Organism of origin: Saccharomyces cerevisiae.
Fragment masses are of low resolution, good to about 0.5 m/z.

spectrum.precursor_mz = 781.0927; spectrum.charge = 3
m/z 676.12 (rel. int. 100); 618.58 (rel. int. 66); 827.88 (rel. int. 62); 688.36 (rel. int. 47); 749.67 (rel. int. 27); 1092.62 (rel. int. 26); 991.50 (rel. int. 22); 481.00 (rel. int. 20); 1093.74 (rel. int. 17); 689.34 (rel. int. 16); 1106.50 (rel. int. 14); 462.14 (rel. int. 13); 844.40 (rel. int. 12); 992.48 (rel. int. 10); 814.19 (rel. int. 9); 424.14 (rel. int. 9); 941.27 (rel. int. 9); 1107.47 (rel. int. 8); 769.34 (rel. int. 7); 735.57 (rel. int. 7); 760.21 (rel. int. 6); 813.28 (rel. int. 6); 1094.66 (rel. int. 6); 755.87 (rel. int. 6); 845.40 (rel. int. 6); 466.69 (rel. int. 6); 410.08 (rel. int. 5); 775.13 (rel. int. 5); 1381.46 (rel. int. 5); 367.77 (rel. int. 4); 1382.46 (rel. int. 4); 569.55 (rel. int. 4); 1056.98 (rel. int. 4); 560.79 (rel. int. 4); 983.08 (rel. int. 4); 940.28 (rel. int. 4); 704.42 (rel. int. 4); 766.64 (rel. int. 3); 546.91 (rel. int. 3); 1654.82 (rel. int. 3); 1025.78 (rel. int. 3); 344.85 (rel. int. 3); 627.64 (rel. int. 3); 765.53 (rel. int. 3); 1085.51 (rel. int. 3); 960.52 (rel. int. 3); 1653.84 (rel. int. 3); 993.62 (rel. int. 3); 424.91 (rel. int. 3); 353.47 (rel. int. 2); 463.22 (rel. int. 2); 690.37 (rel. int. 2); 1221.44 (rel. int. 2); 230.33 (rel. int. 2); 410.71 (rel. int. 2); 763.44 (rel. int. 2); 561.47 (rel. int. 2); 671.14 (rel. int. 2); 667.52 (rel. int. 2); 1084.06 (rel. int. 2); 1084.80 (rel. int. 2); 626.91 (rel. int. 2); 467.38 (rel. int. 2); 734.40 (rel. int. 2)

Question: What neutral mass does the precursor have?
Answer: (m/z − 1.00728) × 3 = 2340.256 Da.

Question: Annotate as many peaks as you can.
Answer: 367.77 -> b2++, 424.14 -> b3++, 462.14 -> y4+, 463.22 -> y4+ isotope, 481.00 -> b4++, 560.79 -> b5++, 618.58 -> b6++, 676.12 -> b7++, 688.36 -> y6+, 689.34 -> y6+ isotope, 734.40 -> b2+, 749.67 -> b8++, 827.88 -> b10++, 844.40 -> y8+, 845.40 -> y8+ isotope, 960.52 -> b4+, 983.08 -> y15++, 991.50 -> y9+, 992.48 -> y9+ isotope, 1084.06 -> b15++, 1092.62 -> a5+, 1106.50 -> y10+, 1107.47 -> y10+ isotope, 1221.44 -> y11+, 1381.46 -> y12+, 1382.46 -> y12+ isotope, 1653.84 -> b10+, 1654.82 -> b10+ isotope

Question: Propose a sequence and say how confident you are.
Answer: [TMT6plex]-FK[TMT6plex]LIC[Carbamidomethyl]DDFGVPETSVR
Conf.: 0.99
Alternative assignments: none close

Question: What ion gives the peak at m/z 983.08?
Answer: Assignment for m/z 983.08: y15++, i.e. the last 15 residues (KLICDDFGVPETSVR), charge 2+.